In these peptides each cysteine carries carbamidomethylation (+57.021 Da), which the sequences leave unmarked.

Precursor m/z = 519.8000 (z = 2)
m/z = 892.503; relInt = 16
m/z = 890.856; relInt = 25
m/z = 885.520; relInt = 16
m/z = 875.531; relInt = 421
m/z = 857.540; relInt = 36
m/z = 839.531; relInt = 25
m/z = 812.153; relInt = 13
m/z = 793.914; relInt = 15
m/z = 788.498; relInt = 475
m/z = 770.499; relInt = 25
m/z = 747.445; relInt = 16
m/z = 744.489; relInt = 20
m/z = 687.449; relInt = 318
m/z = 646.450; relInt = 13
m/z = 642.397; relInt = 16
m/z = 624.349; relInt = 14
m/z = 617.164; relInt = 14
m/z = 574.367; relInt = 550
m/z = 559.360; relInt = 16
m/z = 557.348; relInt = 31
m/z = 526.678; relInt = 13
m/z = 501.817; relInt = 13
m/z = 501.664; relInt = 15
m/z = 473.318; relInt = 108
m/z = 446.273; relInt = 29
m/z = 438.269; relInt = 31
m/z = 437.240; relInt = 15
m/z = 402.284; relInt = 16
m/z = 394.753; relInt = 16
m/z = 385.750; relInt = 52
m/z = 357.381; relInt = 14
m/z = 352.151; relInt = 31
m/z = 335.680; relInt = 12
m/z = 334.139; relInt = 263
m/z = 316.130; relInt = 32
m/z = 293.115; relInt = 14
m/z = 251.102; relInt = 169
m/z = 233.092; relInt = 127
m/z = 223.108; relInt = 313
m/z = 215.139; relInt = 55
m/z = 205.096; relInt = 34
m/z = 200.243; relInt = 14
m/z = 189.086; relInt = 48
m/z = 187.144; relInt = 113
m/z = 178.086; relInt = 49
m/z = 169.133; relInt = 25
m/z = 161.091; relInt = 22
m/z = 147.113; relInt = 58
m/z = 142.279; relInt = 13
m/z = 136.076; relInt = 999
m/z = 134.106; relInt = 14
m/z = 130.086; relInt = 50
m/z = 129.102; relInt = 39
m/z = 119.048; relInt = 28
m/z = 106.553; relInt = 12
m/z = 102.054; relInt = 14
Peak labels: 147.113 [y1]; 402.284 [y3]; 473.318 [y4]; 574.367 [y5]; 687.449 [y6]; 788.498 [y7]; 394.753 [y7++]; 875.531 [y8]; 438.269 [y8++]; 251.102 [b2]; 352.151 [b3]; 129.102 [y1-H2O]; 130.086 [y1-NH3]; 385.750 [y7-H2O++]; 233.092 [b2-H2O]; 334.139 [b3-H2O]; 223.108 [a2]; 161.091 [int ST-CO]; 187.144 [int TL-CO]; 189.086 [int ST]; 215.139 [int TL]; 136.076 [imm Y]
Proposed peptide: YSTLTARVK (99%)
Modified residues: none
Molecular formula: C46H79N13O14
Theoretical neutral mass: 1037.5869 Da
Precursor mass error: -1.4 ppm
Explained intensity: 86%
From protein: LIM and cysteine-rich domains protein 1 (LMCD1, Q9NZU5)
Location: 78-86
Taxon: Homo sapiens
Measured neutral mass: 1037.585 Da

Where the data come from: Species: Homo sapiens. The protease here was trypsin. Fragmented by HCD.